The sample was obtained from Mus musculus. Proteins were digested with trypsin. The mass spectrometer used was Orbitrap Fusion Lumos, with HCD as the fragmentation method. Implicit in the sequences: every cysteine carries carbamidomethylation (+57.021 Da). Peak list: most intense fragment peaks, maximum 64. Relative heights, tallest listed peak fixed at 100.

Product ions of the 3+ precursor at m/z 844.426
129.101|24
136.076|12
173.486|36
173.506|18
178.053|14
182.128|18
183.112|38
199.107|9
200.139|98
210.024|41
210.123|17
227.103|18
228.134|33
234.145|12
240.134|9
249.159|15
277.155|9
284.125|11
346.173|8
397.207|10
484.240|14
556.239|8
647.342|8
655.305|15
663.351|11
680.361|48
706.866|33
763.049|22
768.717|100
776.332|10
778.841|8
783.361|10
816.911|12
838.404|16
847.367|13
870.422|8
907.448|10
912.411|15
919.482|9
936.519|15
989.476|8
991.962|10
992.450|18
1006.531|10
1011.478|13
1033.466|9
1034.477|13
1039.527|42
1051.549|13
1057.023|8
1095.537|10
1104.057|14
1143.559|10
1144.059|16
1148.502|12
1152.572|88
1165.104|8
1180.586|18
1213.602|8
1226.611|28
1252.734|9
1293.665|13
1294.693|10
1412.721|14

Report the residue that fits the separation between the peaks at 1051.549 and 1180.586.
The two peaks differ by 129.037; this matches glutamate (E), residue mass 129.043.

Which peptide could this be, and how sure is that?
QVPEGGSQVQEVLEDQKPVSYSK, probability 0.99

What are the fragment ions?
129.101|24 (y1-H2O)
136.076|12 (imm. Y)
173.486|36 (none)
173.506|18 (none)
178.053|14 (none)
182.128|18 (none)
183.112|38 (none)
199.107|9 (y3^2+)
200.139|98 (a2)
210.024|41 (none)
210.123|17 (b2-H2O)
227.103|18 (int PE)
228.134|33 (b2)
234.145|12 (y2)
240.134|9 (none)
249.159|15 (none)
277.155|9 (none)
284.125|11 (int PEG)
346.173|8 (none)
397.207|10 (y3)
484.240|14 (y4)
556.239|8 (int PEGGSQ)
647.342|8 (y11^2+)
655.305|15 (b7)
663.351|11 (none)
680.361|48 (y6)
706.866|33 (none)
763.049|22 (none)
768.717|100 (y21^3+)
776.332|10 (none)
778.841|8 (none)
783.361|10 (b8)
816.911|12 (y14-NH3^2+)
838.404|16 (none)
847.367|13 (none)
870.422|8 (none)
907.448|10 (none)
912.411|15 (none)
919.482|9 (y8-NH3)
936.519|15 (y8)
989.476|8 (none)
991.962|10 (none)
992.450|18 (none)
1006.531|10 (none)
1011.478|13 (none)
1033.466|9 (none)
1034.477|13 (none)
1039.527|42 (y19^2+)
1051.549|13 (y9)
1057.023|8 (none)
1095.537|10 (y20-NH3^2+)
1104.057|14 (y20^2+)
1143.559|10 (y21-H2O^2+)
1144.059|16 (y21-NH3^2+)
1148.502|12 (none)
1152.572|88 (y21^2+)
1165.104|8 (none)
1180.586|18 (y10)
1213.602|8 (none)
1226.611|28 (none)
1252.734|9 (none)
1293.665|13 (y11)
1294.693|10 (none)
1412.721|14 (none)